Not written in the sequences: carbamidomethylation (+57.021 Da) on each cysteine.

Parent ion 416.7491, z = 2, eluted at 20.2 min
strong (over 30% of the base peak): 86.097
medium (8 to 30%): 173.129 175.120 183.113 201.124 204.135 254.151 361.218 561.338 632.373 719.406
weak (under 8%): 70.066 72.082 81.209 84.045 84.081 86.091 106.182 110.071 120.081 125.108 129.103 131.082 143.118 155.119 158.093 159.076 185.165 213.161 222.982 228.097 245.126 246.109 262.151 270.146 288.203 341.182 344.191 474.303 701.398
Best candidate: LSASLVSR 0.99
Modifications: none | Calculated mass: 831.4814 Da | Error: +2.7 ppm | Bonds covered: 7 of 7 | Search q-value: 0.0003 | Source protein: glutamate-5-semialdehyde dehydrogenase (SMACR_08386, A0A8S8ZL34) | Location: 68-75 | Measured neutral mass: 831.484 Da | Order taken from the database: none
Peak assignments: [(86.097, "Imm-L/I"), (632.373, "y6+"), (173.129, "a2+"), (561.338, "y5+"), (719.406, "y7+"), (183.113, "b2-H2O+"), (201.124, "b2+"), (175.120, "y1+"), (361.218, "y3+"), (254.151, "b3-H2O+"), (474.303, "y4+"), (262.151, "y2+"), (131.082, "internal-SA-CO"), (159.076, "internal-SA"), (245.126, "y2-NH3+"), (185.165, "internal-LV-CO"), (701.398, "y7-H2O+"), (72.082, "Imm-V"), (341.182, "b4-H2O+"), (228.097, "internal-SAS-H2O"), (213.161, "internal-LV"), (158.093, "y1-NH3+"), (344.191, "y3-NH3+"), (246.109, "internal-SAS")]

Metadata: The sample was taken from Sordaria macrospora. The sample: genotype: wild type; medium: SWG medium. Proteins were cut into peptides with trypsin. The fragmentation method was HCD, and the measurements were made on Q Exactive HF.